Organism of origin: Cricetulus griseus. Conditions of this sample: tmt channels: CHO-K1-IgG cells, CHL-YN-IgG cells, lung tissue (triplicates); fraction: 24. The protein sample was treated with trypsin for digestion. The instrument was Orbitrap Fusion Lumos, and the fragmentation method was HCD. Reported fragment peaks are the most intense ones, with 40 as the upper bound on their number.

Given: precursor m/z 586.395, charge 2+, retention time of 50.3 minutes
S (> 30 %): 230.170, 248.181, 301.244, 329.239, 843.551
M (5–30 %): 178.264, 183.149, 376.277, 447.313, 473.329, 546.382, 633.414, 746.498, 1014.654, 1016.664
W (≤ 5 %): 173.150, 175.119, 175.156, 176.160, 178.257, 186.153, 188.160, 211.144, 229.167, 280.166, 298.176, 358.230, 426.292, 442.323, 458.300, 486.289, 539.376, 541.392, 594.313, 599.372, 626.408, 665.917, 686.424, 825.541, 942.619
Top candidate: [TMT6plex]-VPISVAK[TMT6plex]
Reliability: 0.99
Other candidates: none
Mods: a TMT 6/10/11-plex tag on the N-terminus and a TMT 6/10/11-plex tag on K7
Bonds covered: 6 of 6
Source protein: Mitochondrial antiviral-signaling protein (Mavs, A0A9J7G5L5)
Protein positions: 341-347
Taxon: Cricetulus griseus
Peak identities: {"int. PI-CO": 183.149, "int. PI": 211.144, "whole tag": 230.170, "int. PIS-H2O": 280.166, "int. PIS": 298.176, "a1": 301.244, "b1": 329.239, "y1": 376.277, "b2": 426.292, "y2": 447.313, "b3": 539.376, "y3": 546.382, "b4": 626.408, "y4": 633.414, "y5": 746.498, "y6-H2O": 825.541, "y6": 843.551}